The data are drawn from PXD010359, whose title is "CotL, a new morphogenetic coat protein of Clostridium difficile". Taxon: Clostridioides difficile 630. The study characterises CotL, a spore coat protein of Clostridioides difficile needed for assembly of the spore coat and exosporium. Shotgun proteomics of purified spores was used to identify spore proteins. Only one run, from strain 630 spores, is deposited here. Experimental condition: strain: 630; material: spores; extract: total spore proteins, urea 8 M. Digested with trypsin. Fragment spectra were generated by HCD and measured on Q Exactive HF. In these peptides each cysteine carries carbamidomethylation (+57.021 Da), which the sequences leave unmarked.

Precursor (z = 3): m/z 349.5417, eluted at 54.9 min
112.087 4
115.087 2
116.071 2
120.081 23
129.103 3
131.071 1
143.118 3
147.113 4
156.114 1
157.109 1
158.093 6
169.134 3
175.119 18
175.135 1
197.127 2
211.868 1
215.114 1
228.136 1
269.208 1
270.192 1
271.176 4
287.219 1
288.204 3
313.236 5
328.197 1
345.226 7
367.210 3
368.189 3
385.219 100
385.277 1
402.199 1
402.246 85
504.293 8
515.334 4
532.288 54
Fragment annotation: b3 (385.22), y4 (402.25), b4 (532.29), imm(F) (120.08), y1 (175.12), a4 (504.29), y3 (345.23), y1-NH3 (158.09), y5 (515.33), imm(R-NH3) (112.09), y2-NH3 (271.18), y2 (288.20), b3-H2O (367.21), b3-NH3 (368.19), internal-IGG (228.14), b2 (270.19), y3-NH3 (328.20), y1-H2O (157.11)
Proposed sequence: RIDFIGGIR (0.99)
Modified residues: none | Formula: C47H79N15O12 | Monoisotopic mass: 1045.6033 Da | Explained intensity: 91% | Observed mass: 1045.603 Da | Order not fixed by the main ion series: R1-I2